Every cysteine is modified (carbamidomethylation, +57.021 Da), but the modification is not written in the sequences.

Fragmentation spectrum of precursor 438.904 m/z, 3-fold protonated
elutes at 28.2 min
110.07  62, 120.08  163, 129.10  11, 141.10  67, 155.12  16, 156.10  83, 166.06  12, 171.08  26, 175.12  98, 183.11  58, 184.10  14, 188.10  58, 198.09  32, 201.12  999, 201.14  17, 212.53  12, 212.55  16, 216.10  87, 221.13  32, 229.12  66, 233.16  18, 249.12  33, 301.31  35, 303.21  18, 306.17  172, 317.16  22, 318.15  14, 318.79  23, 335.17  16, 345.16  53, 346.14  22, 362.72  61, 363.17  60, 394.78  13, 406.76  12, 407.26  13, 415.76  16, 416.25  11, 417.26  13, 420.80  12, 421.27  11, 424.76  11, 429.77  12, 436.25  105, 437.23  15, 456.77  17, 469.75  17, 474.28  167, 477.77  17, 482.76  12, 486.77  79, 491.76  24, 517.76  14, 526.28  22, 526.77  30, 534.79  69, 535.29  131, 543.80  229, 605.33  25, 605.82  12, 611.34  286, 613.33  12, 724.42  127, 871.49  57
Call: DINTFIHGNKR
Assignment confidence: almost certain
Modifications: none
Elemental formula: C57H91N19O17
Monoisotopic mass: 1313.6840 Da
Taxon: Homo sapiens
Peak identities: 201.12 a2; 611.34 y5; 543.80 y9^2; 306.17 y5^2; 474.28 y4; 120.08 immonium F; 535.29 y9-17^2; 724.42 y6; 436.25 y7^2; 175.12 y1; 216.10 int. NT; 486.77 y8^2; 534.79 y9-18^2; 229.12 b2; 110.07 immonium H; 362.72 y6^2; 363.17 int. NTF; 188.10 int. NT-28; 871.49 y7; 345.16 int. NTF-18; 249.12 int. TF; 198.09 int. NT-18; 221.13 int. TF-28; 303.21 y2; 477.77 y8-18^2; 437.23 int. HGNK; 417.26 y3

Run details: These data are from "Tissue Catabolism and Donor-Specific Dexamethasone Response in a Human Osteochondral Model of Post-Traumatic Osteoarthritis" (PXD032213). This one is from Homo sapiens. Experimental condition: material: articular cartilage; clinical group: normal (Collins grade 0-1); treatment: no treatment; time: 21 days culture; medium: low-glucose phenol red-free DMEM. Proteins were proteolysed with trypsin. Instrument: Q Exactive HF-X, HCD.